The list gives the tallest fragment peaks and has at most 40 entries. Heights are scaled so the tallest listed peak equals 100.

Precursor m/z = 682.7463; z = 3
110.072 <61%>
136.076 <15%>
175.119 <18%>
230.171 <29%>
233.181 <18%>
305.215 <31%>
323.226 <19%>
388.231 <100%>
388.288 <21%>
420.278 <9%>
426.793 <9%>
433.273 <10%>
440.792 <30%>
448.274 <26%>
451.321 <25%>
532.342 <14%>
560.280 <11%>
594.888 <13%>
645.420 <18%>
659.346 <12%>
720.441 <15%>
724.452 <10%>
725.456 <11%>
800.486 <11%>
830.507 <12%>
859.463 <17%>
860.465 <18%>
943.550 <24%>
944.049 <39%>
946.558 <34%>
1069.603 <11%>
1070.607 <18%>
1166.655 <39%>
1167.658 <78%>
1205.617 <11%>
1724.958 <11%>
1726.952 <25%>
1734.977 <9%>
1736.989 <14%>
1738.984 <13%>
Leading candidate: (tmtpro)-E(me)K(tmtpro)PPITVVGDVGGR - probable
Error: +2.0 ppm
Share of listed intensity explained: 36%
Bond coverage: 8 of 13
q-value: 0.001
Peak labels: y1 at 175.119 | intact tag at 305.215 | y4 at 388.231 | a1 at 420.278 | b2^2 at 440.792 | b1 at 448.274 | y6 at 560.280 | y7 at 659.346 | y9 at 859.463 | y9 13C at 860.465 | y11 at 1069.603 | y12 at 1166.655

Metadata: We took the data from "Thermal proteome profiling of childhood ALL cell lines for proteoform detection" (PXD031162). The sample material stems from Homo sapiens. Sample conditions: material: cells; health: childhood B cell precursor acute lymphoblastic leukemia; extract: soluble protein after heat treatment; fraction: 55. Peptides were produced with trypsin as the protease. Instrument: Q Exactive HF (fragmentation by HCD).